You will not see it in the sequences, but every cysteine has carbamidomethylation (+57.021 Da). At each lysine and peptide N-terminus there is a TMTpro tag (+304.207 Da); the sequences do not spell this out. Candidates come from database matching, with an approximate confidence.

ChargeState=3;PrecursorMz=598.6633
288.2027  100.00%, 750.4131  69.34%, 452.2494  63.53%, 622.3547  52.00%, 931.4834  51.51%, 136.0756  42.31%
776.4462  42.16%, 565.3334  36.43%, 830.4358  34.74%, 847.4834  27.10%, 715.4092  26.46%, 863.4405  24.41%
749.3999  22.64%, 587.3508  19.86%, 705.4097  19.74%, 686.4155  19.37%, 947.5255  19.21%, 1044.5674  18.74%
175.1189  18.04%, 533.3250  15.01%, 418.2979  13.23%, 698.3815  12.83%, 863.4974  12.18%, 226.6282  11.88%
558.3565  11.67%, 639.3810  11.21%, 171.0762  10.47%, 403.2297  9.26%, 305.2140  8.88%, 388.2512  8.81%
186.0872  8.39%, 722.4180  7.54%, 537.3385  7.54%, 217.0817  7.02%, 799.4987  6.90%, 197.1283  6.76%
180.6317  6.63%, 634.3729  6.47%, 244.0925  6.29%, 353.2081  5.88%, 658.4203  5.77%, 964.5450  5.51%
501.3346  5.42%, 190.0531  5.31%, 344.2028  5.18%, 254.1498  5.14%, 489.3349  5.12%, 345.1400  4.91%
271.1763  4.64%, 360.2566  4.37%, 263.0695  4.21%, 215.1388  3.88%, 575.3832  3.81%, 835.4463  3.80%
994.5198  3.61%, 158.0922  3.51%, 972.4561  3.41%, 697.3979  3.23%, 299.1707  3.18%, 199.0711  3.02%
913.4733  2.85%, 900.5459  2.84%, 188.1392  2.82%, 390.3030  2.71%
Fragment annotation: 175.1189 y1 +R | 288.2027 y2 +L | 403.2297 y3 +D | 587.3508 y5 +LA | 715.4092 y6 +Q | 830.4358 y7 +D | 931.4834 y8 +T | 1044.5674 y9 +L | 452.2494 b1 +M(ox) | 565.3334 b2 +L | 622.3547 b3 +G | 750.4131 b4 +Q | 863.4974 b5 +L | 964.5450 b6 +T | 158.0922 y1-17 | 271.1763 y2-17 | 697.3979 y6-18 | 698.3815 y6-17 | 913.4733 y8-18 | 501.3346 b2-64 | 558.3565 b3-64 | 686.4155 b4-64 | 799.4987 b5-64 | 900.5459 b6-64 | 947.5255 b6-17 | 537.3385 a2 | 722.4180 a4 | 186.0872 GQ internal | 197.1283 LT-18 internal | 199.0711 TD-18 internal | 215.1388 LT internal | 217.0817 TD internal | 244.0925 DQ internal | 299.1707 LGQ internal | 345.1400 TDQ internal | 305.2140 whole tag
Putative peptide: M(ox)LGQLTDQLADLR 0.99
Modified residues: oxidation on M1 | Theoretical neutral mass: 1792.9678 Da | Precursor error: +0.2 ppm | Bonds covered: 11 of 12 | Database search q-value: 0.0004 | Source protein: Vinculin (VCL, A0A9F2N7E9) | Species: Python bivittatus

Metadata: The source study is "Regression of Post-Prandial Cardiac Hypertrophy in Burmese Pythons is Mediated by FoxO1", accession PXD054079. Species: Python bivittatus. Sample conditions: material: heart ventricle tissue; mixed: pooled feeding timepoints (TMT multiplex). Protease: trypsin. Note that the instrument was Q Exactive HF-X. Where isotope peaks gave a fragment's charge, it was converted to its singly charged m/z.